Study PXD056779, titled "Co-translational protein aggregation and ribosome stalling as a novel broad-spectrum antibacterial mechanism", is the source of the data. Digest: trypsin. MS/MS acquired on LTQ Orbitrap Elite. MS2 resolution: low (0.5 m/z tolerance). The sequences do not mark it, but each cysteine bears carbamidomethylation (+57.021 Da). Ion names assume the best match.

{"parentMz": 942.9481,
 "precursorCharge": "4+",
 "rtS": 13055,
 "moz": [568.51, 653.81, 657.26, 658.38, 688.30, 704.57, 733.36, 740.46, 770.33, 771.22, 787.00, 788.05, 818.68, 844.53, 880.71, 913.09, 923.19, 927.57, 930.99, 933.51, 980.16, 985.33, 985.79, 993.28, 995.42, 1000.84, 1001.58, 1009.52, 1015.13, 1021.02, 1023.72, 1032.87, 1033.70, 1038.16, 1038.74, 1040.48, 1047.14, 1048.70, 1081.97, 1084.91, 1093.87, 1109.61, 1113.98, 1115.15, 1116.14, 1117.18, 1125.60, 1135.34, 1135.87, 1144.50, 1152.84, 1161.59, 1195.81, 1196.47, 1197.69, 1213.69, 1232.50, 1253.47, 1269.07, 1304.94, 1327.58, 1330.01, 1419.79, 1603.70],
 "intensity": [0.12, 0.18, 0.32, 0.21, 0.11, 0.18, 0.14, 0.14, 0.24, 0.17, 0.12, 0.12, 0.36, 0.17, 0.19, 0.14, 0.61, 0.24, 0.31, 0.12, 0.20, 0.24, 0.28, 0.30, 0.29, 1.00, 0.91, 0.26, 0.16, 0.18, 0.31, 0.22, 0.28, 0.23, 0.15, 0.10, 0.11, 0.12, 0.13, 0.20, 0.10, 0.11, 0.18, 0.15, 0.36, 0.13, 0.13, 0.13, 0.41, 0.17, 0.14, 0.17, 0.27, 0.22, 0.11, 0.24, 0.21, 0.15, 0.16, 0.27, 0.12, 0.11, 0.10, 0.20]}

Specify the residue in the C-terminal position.
That is arginine (R).

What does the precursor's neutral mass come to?
(m/z − 1.00728) × 4 = 3767.763 Da.

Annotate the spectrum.
657.26 y5, 770.33 y6 +I, 933.51 y7 +Y, 1161.59 y9 +NN, 1232.50 y10 +A, 993.28 y15^2, 704.57 b6, 568.51 b10^2, 818.68 b15^2, 1021.02 b18^2 +FKE, 1113.98 b19^2 +W, 1195.81 b20^2 +Y, 1269.07 b21^2 +F, 1304.94 b22^2 +A, 1000.84 b25^3 +NNY, 1144.50 y9-NH3 or y18^2

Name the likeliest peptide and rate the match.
{"FSIDKLTNTDLSFGPFKEWYFANNYIYDM[Oxidation]GR": 0.99}